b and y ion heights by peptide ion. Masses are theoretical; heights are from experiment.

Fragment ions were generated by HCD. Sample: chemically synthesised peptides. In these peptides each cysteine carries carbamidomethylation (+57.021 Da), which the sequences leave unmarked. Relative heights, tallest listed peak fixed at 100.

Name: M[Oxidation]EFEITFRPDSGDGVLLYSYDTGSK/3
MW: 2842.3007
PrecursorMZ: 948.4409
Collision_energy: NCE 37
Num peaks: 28
147.113 19 y1
234.145 26 y2
277.085 76 b2
291.166 47 y3
392.214 100 y4
424.154 66 b3
507.241 42 y5
553.196 19 b4
573.787 3 y10²⁺
666.280 2 b5
670.304 32 y6
685.308 5 b11²⁺
757.336 62 y7
799.843 4 b14²⁺
849.377 2 b15²⁺
920.400 58 y8
965.463 3 y18²⁺
1033.484 31 y9
1038.997 3 y19²⁺
1070.498 3 b8
1089.521 5 y20²⁺
1146.063 5 y21²⁺
1146.568 29 y10
1210.584 3 y22²⁺
1284.119 3 y23²⁺
1302.658 6 y12
1561.738 5 y15
1598.679 4 b14

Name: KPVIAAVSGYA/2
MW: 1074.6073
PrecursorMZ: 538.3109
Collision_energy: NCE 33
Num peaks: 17
226.155 3 b2
253.118 39 y2
290.694 2 b6²⁺
310.140 4 y3
325.223 7 b3
340.229 3 b7²⁺
383.745 4 b8²⁺
397.172 4 y4
412.255 3 b9²⁺
438.307 9 b4
496.240 1 y5
509.345 9 b5
580.382 41 b6
679.450 37 b7
766.482 16 b8
823.504 100 b9
986.567 9 b10

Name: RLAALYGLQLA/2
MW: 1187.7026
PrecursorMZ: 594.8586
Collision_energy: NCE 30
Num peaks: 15
203.139 40 y2
331.198 6 y3
341.230 2 b3
344.711 5 b6²⁺
373.221 35 b7²⁺
412.267 7 b4
429.763 18 b8²⁺
493.793 4 b9²⁺
525.351 24 b5
550.335 12 b10²⁺
664.366 2 y6
688.414 29 b6
745.436 100 b7
858.520 50 b8
986.578 94 b9

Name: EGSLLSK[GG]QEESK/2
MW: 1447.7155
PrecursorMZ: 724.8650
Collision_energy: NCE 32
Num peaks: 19
147.113 8 y1
187.071 7 b2
234.145 28 y2
274.103 40 b3
363.187 10 y3
387.187 12 b4
431.717 2 y6²⁺
475.233 7 y7²⁺
492.230 19 y4
531.775 8 y8²⁺
588.317 4 y9²⁺
620.289 25 y5
631.833 2 y10²⁺
660.344 1 y11²⁺
862.427 25 y6
949.458 100 y7
1062.543 45 y8
1175.627 6 y9
1262.659 2 y10

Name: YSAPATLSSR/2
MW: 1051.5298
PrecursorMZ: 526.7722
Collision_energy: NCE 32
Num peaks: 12
175.119 3 y1
251.103 12 b2
262.151 1 y2
349.183 9 y3
366.206 59 y7²⁺
401.725 8 y8²⁺
462.267 10 y4
563.315 30 y5
634.352 30 y6
731.405 100 y7
802.442 26 y8
889.474 20 y9

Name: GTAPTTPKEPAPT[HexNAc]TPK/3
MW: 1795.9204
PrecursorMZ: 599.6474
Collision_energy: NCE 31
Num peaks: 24
147.113 3 y1
159.076 37 b2
230.114 4 b3
244.166 100 y2
327.166 4 b4
345.213 16 y3
373.700 48 y5²⁺
457.745 13 y7²⁺
490.756 5 b10²⁺
526.275 10 b11²⁺
529.262 9 b6
634.840 33 y10²⁺
649.340 11 y4
685.364 23 y11²⁺
735.888 16 y12²⁺
746.393 96 y5
784.414 60 y13²⁺
817.430 3 y6
819.933 21 y14²⁺
883.452 26 b9
914.483 21 y7
1051.542 25 b11
1268.673 9 y10
1369.721 4 y11